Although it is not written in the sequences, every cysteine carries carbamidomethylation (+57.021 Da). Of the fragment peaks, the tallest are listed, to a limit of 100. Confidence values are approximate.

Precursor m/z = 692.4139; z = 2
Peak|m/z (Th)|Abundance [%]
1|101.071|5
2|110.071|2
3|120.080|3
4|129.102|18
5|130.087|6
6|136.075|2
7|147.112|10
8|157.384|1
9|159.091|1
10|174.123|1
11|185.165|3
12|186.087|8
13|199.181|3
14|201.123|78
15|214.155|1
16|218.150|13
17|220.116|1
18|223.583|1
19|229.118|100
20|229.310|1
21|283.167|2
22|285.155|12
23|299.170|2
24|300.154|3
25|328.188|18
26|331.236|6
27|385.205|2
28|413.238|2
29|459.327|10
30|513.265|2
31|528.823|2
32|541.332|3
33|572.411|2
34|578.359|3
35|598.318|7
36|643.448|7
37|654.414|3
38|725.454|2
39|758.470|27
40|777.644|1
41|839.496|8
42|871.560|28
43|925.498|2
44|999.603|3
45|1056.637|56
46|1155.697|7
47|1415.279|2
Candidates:
- DLVGQIDAIKIAK, almost certain, 99%
Modifications: none; Mass error: -0.0 ppm; Matched intensity: 90%; Cleavages seen: 11 of 12; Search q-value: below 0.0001; Protein: Putative Mg-chelatase subunit (NVIE_008220, A0A060HIB4); Protein positions: 205-217; Species: Nitrososphaera viennensis; Neutral mass: 1382.813 Da
Assignments:
b2+: 229.118
a2+: 201.123
y10+: 1056.637
y8+: 871.560
y7+: 758.470
y1-H2O+: 129.102
b3+: 328.188
y2+: 218.150
int VGQ: 285.155
y1+: 147.112
y4+: 459.327
int GQ: 186.087
y11+: 1155.697
y6+: 643.448
y3+: 331.236
y1-NH3+: 130.087
Q immonium: 101.071
int IDA: 300.154
y11++: 578.359
y9+: 999.603
b5+: 513.265
b4+: 385.205
y10++: 528.823
int IDAI: 413.238
y5+: 572.411
int GQI: 299.170
b9+: 925.498

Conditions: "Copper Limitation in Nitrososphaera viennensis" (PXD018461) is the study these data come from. Origin (species): Nitrososphaera viennensis EN76. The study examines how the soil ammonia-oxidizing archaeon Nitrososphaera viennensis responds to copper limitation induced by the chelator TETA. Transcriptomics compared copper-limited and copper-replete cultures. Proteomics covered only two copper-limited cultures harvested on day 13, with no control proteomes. Experimental condition: strain: EN76; material: cells; treatment: copper limitation (TETA chelator); time: 13 days; extract: TRIzol protein extract. The protease used was trypsin. The mass spectrometer was Q Exactive Plus. Multiply charged fragments may be listed at their singly charged m/z, since the data were charge-deconvoluted.